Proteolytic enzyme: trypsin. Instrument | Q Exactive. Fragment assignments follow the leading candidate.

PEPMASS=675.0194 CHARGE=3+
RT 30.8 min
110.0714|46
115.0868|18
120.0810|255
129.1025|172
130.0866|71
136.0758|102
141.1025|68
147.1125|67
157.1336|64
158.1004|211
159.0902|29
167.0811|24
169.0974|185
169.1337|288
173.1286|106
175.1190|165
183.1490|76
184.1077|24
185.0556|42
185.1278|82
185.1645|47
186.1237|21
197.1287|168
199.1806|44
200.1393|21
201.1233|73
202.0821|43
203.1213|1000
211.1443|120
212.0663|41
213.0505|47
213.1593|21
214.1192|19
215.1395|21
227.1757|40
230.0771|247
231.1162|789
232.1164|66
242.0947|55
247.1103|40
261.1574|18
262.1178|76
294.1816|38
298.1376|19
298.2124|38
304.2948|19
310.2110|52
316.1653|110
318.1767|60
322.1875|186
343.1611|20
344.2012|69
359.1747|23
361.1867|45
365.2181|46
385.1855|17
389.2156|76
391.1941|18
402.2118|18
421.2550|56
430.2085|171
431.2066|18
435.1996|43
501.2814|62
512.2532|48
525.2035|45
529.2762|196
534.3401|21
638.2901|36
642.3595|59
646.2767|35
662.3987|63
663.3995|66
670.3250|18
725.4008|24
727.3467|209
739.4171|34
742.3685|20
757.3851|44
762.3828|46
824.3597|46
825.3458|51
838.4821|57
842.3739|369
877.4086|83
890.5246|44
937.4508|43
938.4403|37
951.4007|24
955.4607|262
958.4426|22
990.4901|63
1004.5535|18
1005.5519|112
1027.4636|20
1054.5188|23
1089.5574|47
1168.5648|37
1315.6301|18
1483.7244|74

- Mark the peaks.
  y(1) (147.11) | y(2) (261.16) | y(3) (318.18) | y(4) (389.22) | y(7) (670.33) | y(8) (727.35) | y(9) (842.37) | y(10) (955.46) | y(11) (1054.52) | y(12) (1168.56) | y(13) (1315.63) | y(15) (1483.72) | y(15)^2+ (742.37) | b(2) (231.12) | b(3) (344.20) | y(1)-H2O (129.10) | y(1)-NH3 (130.09) | y(9)-H2O (824.36) | y(9)-NH3 (825.35) | y(10)-H2O (937.45) | y(10)-NH3 (938.44) | a(2) (203.12) | int(PA-CO) (141.10) | int(PA) (169.10) | int(PV-CO) (169.13) | int(LP-CO) (183.15) | int(VL-CO) (185.16) | int(NV-CO) (186.12) | int(PV) (197.13) | int(GGS) (202.08) | int(LP) (211.14) | int(VL) (213.16) | int(NV) (214.12) | int(N(+0.98)GG) (230.08) | int(FN) (262.12) | int(PVP) (294.18) | int(VLP) (310.21) | int(PAF) (316.17) | int(IN(+0.98)GG) (343.16) | int(FNV) (361.19) | int(PVPA) (365.22) | int(PAFN) (430.21) | int(PAFNV) (529.28) | int(PAFNVI) (642.36) | imm. H (110.07) | imm. F (120.08)

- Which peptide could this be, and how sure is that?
  MVLPVPAFNVIN(+0.98)GGSHAGNK - 99%

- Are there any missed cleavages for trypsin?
  There are none.

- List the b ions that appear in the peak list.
  b2 and b3.

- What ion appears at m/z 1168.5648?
  The ion y(12) accounts for m/z 1168.5648: the last 12 residues (NVINGGSHAGNK), charge 1+.

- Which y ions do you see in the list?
  y1, y2, y3, y4, y7, y8, y9, y10, y11, y12, y13 and y15.